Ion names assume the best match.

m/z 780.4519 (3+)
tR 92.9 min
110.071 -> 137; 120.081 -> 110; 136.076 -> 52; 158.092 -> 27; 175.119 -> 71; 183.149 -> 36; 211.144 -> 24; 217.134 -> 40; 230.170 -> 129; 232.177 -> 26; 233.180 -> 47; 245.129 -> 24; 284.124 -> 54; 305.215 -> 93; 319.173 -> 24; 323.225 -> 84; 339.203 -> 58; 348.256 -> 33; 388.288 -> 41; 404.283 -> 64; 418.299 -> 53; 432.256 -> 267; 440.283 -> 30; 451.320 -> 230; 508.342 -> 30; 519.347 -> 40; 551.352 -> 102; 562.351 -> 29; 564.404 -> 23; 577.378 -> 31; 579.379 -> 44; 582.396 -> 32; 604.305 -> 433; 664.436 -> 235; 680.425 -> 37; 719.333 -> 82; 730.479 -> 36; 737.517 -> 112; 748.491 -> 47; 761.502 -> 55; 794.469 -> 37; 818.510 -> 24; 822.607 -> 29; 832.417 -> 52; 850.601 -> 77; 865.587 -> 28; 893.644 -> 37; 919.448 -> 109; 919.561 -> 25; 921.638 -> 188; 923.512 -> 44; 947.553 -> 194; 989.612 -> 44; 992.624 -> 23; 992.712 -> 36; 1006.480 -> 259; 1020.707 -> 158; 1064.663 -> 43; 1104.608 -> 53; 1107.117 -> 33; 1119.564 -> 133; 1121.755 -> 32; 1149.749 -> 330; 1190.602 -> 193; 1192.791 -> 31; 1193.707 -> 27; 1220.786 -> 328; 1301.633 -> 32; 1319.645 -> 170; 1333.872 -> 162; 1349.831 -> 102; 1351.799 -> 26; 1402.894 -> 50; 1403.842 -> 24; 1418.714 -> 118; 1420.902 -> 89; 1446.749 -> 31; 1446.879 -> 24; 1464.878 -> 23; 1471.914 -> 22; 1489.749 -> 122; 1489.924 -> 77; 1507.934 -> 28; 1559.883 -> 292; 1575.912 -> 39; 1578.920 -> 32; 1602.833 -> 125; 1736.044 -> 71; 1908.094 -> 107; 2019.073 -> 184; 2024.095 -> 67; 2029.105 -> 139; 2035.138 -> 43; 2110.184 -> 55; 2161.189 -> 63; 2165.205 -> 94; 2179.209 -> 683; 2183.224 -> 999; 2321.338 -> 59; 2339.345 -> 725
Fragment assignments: 175.12 -> y1 +R | 319.17 -> y3 +SG | 432.26 -> y4 +L | 604.31 -> y6 +GD | 719.33 -> y7 +D | 832.42 -> y8 +L | 919.45 -> y9 +S | 1006.48 -> y10 +S | 1119.56 -> y11 +L | 1190.60 -> y12 +A | 1319.65 -> y13 +E | 1418.71 -> y14 +V | 1489.75 -> y15 +A | 1602.83 -> y16 +L | 737.52 -> b1 +(+304.21)-K(+304.21) | 850.60 -> b2 +L | 921.64 -> b3 +A | 1020.71 -> b4 +V | 1149.75 -> b5 +E | 1220.79 -> b6 +A | 1333.87 -> b7 +L | 1420.90 -> b8 +S | 1507.93 -> b9 +S | 1736.04 -> b11 +LD | 1908.09 -> b13 +GD | 158.09 -> y1-NH3 | 1301.63 -> y13-H2O | 1402.89 -> b8-H2O | 1489.92 -> b9-H2O | 822.61 -> a2 | 893.64 -> a3 | 992.71 -> a4 | 1121.76 -> a5 | 1192.79 -> a6 | 2339.35 -> precursor | 305.22 -> intact tag
Top candidate: (+304.21)-K(+304.21)LAVEALSSLDGDLSGR
Match confidence: 99%
Mods: a TMTpro tag on the N-terminus and a TMTpro tag on K1 | Molecular formula: C89[13C]14H177N23[15N]4O33 | Precursor mass error: -0.6 ppm | Intensity explained: 47% | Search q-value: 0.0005 | From protein: Creatine kinase B-type (Ckb, P07335) | Protein positions: 156-172 | Precursor neutral mass: 2338.334 Da | Termini: one end was not made by the enzyme | Stretches of unproven order: G12-D13, S15-G16

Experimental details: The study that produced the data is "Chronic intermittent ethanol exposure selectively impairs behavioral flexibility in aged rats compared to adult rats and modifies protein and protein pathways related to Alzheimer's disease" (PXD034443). Derived from Rattus norvegicus. Sample details: material: hippocampus; time: young adult (8 weeks old at start); tmt mix: ethanol gavage and water gavage rats; fraction: 9. The protease used was trypsin. Measured on Q Exactive HF.